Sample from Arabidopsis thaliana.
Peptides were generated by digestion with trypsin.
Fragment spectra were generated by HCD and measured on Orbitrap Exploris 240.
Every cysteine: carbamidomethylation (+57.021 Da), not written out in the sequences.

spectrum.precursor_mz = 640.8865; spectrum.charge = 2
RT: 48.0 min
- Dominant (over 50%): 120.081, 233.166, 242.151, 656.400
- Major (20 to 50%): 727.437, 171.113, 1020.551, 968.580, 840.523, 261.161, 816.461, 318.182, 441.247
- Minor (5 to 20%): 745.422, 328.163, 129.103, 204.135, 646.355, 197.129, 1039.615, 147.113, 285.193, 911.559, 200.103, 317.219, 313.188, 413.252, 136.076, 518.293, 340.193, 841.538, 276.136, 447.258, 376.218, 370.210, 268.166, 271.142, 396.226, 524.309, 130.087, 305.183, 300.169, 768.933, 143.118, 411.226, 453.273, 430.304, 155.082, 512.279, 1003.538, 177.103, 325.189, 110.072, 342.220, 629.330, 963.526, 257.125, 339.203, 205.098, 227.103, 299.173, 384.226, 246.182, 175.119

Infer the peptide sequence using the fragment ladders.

Precursor at m/z 640.8865 and 2+, hence neutral mass 1279.758 Da.

Reading from the C-terminal end, the y series starts at water plus a proton (19.018):
y1 147.113: +128.095 = K
y2 204.135: +57.022 = G
y3 317.219: +113.084 = L/I
y4 430.304: +113.085 = L/I
y6 656.400: +226.096 = a gap that may be E + P (this step gives no order)
y7 727.437: +71.037 = A
y8 840.523: +113.086 = L/I
y9 911.559: +71.036 = A
y10 968.580: +57.021 = G
y11 1039.615: +71.035 = A
Beyond the last y ion, up to the whole peptide (MH+): 241.15 = a gap that may be L/I + Q (this step gives no order)

b series, read from the N-terminus, beginning at a proton (1.007):
b2 171.113: +170.106 = a gap that may be A + V, or G + L/I (this step gives no order)
b3 242.151: +71.038 = A
b4 313.188: +71.037 = A
b5 370.210: +57.022 = G
b6 441.247: +71.037 = A

These singly charged ions give only part of the sequence: [gap 170.106]AAGALA[gap 226.096]LLGK. Mass does not tell L from I, so L stands for either.

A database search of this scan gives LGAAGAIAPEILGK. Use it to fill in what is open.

LG weighs 170.106, for the gap of 170.106.
PE weighs 226.095, for the gap of 226.096.
Its calculated mass is 1279.750 Da, and the precursor gives 1279.758.

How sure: 0.99
Ions assigned:
147.113 y1 +K
204.135 y2 +G
317.219 y3 +L
430.304 y4 +I
656.400 y6 +PE
727.437 y7 +A
840.523 y8 +I
911.559 y9 +A
968.580 y10 +G
1039.615 y11 +A
171.113 b2 +LG
242.151 b3 +A
313.188 b4 +A
370.210 b5 +G
441.247 b6 +A
129.103 y1-H2O
130.087 y1-NH3
143.118 a2
285.193 a4
413.252 a6
200.103 int. GAA
257.125 int. GAAG
271.142 int. AAGA
411.226 int. IAPE
453.273 int. PEIL